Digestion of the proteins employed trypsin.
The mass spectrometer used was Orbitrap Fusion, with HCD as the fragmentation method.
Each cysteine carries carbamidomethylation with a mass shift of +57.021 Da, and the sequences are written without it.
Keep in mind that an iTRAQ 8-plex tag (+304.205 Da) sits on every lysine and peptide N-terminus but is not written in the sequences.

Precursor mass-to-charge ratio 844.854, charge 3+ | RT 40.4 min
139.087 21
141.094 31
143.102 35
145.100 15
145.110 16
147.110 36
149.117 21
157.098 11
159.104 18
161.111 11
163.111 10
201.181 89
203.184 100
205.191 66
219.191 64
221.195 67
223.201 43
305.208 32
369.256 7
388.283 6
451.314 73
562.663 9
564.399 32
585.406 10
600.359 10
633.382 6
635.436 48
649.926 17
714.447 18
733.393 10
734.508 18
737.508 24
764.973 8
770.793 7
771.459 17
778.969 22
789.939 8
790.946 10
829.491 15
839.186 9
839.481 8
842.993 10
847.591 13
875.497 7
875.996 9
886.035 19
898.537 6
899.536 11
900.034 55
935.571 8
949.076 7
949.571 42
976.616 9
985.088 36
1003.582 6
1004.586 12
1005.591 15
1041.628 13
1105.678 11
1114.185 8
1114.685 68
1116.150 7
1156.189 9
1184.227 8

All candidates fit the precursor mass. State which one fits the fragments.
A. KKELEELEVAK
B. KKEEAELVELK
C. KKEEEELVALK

Answer: C
The counts of b and y ions that match are 7 for A, 11 for B and 18 for C.

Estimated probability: 99%
Peak labels: 451.314 y(1) | 564.399 y(2) | 635.436 y(3) | 734.508 y(4) | 847.591 y(5) | 976.616 y(6) | 1105.678 y(7) | 898.537 y(10)++ | 737.508 b(1) | 369.256 b(1)++ | 585.406 b(2)++ | 649.926 b(3)++ | 714.447 b(4)++ | 778.969 b(5)++ | 900.034 b(7)++ | 949.571 b(8)++ | 985.088 b(9)++ | 1041.628 b(10)++ | 839.186 parent-NH3+++